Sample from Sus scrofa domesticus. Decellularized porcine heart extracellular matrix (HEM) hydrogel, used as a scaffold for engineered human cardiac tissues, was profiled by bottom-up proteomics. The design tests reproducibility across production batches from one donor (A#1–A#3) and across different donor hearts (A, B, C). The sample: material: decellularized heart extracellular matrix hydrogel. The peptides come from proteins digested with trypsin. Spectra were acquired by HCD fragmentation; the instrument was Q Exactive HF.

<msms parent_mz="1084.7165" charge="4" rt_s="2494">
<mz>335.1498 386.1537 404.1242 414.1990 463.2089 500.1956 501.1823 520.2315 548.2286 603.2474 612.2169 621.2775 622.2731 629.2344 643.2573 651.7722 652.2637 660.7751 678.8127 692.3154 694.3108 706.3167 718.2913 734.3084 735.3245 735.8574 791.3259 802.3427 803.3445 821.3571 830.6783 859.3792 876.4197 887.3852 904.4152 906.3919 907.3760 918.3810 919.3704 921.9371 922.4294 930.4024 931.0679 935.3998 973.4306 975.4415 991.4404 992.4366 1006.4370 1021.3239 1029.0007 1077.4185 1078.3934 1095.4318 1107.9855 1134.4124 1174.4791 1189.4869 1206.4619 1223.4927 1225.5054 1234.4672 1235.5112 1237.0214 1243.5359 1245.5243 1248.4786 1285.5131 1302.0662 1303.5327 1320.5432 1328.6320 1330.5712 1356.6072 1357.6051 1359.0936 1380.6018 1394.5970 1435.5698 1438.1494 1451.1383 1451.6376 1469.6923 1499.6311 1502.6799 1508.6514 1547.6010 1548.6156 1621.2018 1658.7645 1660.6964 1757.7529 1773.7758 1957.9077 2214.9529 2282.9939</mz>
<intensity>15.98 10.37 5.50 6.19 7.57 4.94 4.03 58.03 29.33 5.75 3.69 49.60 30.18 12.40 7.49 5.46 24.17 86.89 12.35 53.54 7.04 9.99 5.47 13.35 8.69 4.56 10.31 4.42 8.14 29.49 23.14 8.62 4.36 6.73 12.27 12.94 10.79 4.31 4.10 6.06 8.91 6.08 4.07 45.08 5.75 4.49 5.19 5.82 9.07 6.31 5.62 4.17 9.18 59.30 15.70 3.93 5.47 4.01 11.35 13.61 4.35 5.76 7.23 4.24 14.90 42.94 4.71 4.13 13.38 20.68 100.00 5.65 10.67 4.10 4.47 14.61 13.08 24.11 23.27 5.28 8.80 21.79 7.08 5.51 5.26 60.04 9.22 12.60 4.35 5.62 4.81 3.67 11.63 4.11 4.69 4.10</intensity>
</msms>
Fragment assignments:
- 335.15: y2
- 404.12: internal C[+57.0215]NE
- 463.21: y3
- 500.20: internal PQC[+57.0215]N
- 520.23: y4
- 548.23: b5
- 603.25: y10-18^2
- 621.28: y5
- 622.27: b11^2
- 629.23: internal PQC[+57.0215]NE
- 651.77: y11-18^2
- 652.26: y11-17^2
- 660.78: y11^2
- 678.81: b12^2
- 692.32: y6
- 706.32: a6
- 718.29: y12^2
- 734.31: b6
- 791.33: b7
- 803.34: y7-18
- 821.36: y7
- 830.68: b21^3
- 876.42: a8
- 887.39: b23^3
- 904.42: b8
- 906.39: b24^3
- 918.38: y8-17
- 921.94: b16^2
- 935.40: y8
- 973.43: b9-18
- 991.44: b9
- 992.44: b9 iso1
- 1077.42: y9-18
- 1095.43: y9
- 1107.99: b19^2
- 1206.46: y10-17
- 1223.49: y10
- 1243.54: b11
- 1245.52: b21^2
- 1302.07: b22^2
- 1320.54: y11
- 1330.57: b23^2
- 1356.61: b12
- 1357.61: b12 iso1
- 1394.60: b25^2
- 1435.57: y12
- 1451.14: b26^2
- 1451.64: b26^2 iso1
- 1469.69: b13
- 1508.65: b27^2
- 1621.20: b29^2
- 2214.95: b19
Sequence: C[+39.9949]LPGHWGLSHDLLGC[+57.0215]RPC[+57.0215]DC[+57.0215]DIGGALDPQC[+57.0215]NEATGQC[+57.0215]R
Confidence in the match: 70%
Precursor neutral mass: 4334.837 Da